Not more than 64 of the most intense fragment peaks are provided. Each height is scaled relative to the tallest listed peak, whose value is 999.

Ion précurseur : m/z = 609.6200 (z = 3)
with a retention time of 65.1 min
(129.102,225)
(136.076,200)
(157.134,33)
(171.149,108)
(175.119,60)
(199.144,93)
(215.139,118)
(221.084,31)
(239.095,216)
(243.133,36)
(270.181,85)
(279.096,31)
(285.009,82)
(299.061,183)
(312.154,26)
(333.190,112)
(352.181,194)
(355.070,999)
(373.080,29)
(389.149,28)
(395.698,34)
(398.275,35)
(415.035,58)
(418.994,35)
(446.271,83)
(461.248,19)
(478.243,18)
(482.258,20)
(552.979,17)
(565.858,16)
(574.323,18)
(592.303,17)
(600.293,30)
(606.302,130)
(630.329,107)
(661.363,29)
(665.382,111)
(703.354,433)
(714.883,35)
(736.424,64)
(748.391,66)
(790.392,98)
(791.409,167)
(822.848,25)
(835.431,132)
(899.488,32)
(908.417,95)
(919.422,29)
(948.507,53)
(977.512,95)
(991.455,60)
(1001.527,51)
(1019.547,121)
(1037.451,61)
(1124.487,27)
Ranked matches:
1. KC(cam)VELYDESPC(cam)LGTR	99%
Monoisotopic mass: 1825.8339 Da
Precursor mass error: +2.4 ppm
Share of listed intensity explained: 32%
Bond coverage: 8 of 14
Protein: long-chain-fatty-acid--CoA ligase (acs-4, Q20121)
Location: 101-115
Observed mass: 1825.838 Da
Annotation: 136.076 = Imm-Y, 175.119 = y1, 333.190 = y3, 352.181 = y6 2+, 389.149 = int C(cam)VE, 395.698 = y7 2+, 446.271 = y4, 606.302 = y5, 630.329 = b5, 703.354 = y6, 790.392 = y7, 908.417 = b7, 919.422 = y8, 1037.451 = b8, 1124.487 = b9

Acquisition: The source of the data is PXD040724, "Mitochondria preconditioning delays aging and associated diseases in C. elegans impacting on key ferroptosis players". The sample was obtained from Caenorhabditis elegans. The study asks whether mild iron depletion, through frataxin silencing or the iron chelator bipyridine, protects C. elegans against hypoxia-, age- and proteotoxicity-induced neuromuscular decline, possibly by counteracting ferroptosis. Proteomics of worm lysates was used to examine the mechanism. The sample: material: whole worms; extract: tryptic digest of worm lysate. Digestion protease: trypsin. Instrument for these spectra: Q Exactive.